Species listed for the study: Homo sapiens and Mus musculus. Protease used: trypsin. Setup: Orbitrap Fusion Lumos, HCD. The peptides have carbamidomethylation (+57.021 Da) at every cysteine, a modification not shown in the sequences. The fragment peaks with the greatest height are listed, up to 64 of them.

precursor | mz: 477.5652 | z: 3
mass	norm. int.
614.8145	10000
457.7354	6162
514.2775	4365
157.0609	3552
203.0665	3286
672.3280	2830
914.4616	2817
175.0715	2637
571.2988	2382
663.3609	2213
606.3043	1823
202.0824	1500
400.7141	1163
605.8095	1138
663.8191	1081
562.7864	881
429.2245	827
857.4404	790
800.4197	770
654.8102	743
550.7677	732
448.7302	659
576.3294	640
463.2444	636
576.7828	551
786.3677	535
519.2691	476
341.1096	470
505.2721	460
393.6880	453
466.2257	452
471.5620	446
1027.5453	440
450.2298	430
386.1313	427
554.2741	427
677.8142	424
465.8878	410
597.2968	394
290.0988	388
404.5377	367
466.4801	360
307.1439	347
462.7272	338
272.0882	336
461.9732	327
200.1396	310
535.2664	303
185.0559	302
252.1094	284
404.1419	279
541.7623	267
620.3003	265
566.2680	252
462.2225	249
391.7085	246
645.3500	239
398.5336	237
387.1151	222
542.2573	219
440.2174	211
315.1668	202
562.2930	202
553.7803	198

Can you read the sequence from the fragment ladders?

Precursor neutral mass is 1429.674 Da (m/z 477.5652, charge state 3+).

Series: y; read from: C-terminus; start: water plus a proton (19.018):
y2 307.1439: +288.1261 = possibly C(+57.02) + K
y3 463.2444: +156.1005 = R
y4 576.3294: +113.0850 = L/I
y5 663.3609: +87.0315 = S
y6 800.4197: +137.0588 = H
y7 857.4404: +57.0207 = G
y8 914.4616: +57.0212 = G
y9 1027.5453: +113.0837 = L/I
MH+ - last y ion: 403.14 = a gap, not read here

Stepping through the b ions from the N-terminus, beginning from a proton (1.007):
b2 203.0665: +202.0592 = possibly A + M, or D + S
b3 290.0988: +87.0323 = S
b4 404.1419: +114.0431 = N

What the steps support is (202.0592 Da)SNLGGHSLR(288.1261 Da); they leave the rest open. Read L as L or I.

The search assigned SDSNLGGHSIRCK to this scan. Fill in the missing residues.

The gap of 202.0592 is SD, calculated 202.059.
The gap of 288.1261 is C[+57.0215]K, calculated 288.126.
The peptide's calculated mass is 1429.673 Da.

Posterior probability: 99%
Peak identities: a_2 (175.07); b_2-H2O (185.06); SN internal (202.08); b_2 (203.07); GGH internal (252.11); b_3-H2O (272.09); b_3 (290.10); y_2 (307.14); SNL internal (315.17); b_4-H2O (386.13); b_4-NH3 (387.12); y_6-H2O 2+ (391.71); y_6 2+ (400.71); b_4 (404.14); y_7 2+ (429.22); y_8-H2O 2+ (448.73); y_8 2+ (457.74); y_3 (463.24); prec-H2O 3+ (471.56); y_9-H2O 2+ (505.27); y_9 2+ (514.28); y_10-H2O 2+ (562.29); y_10 2+ (571.30); y_4 (576.33); y_11-H2O 2+ (605.81); y_11-NH3 2+ (606.30); y_11 2+ (614.81); y_5-H2O (645.35); y_5 (663.36); y_12-NH3 2+ (663.82); y_12 2+ (672.33); y_6 (800.42); y_7 (857.44); y_8 (914.46); y_9 (1027.55)